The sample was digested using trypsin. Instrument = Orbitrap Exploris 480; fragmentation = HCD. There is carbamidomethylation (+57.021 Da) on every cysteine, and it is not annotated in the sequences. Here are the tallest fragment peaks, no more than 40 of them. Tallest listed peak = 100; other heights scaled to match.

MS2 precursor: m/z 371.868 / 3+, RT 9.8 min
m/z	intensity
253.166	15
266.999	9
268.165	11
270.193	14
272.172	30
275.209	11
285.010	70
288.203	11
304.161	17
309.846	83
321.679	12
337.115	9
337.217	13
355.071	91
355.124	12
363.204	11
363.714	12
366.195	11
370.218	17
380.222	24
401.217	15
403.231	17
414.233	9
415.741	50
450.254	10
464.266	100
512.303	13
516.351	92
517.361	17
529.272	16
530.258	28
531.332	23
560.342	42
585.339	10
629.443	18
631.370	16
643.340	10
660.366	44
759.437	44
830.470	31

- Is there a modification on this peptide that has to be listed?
  No modifications to list.

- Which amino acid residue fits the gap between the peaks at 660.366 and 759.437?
  The residue matching the gap of 99.071 is valine (V), residue mass 99.068.

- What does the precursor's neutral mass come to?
  Evaluating 3 × (m/z − 1.00728) gives 1112.582 Da.

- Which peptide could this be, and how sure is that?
  1. ADPAVEKVER [0.99]

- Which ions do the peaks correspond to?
  y8^2 464.266, y8^3 309.846, y7^2 415.741, y5 660.366, y6 759.437, y7 830.470, y6^2 380.222, y4 531.332, y3 403.231, y2 304.161, y5-18^2 321.679, p-17^3 366.195, PAV internal 268.165, y5-17 643.340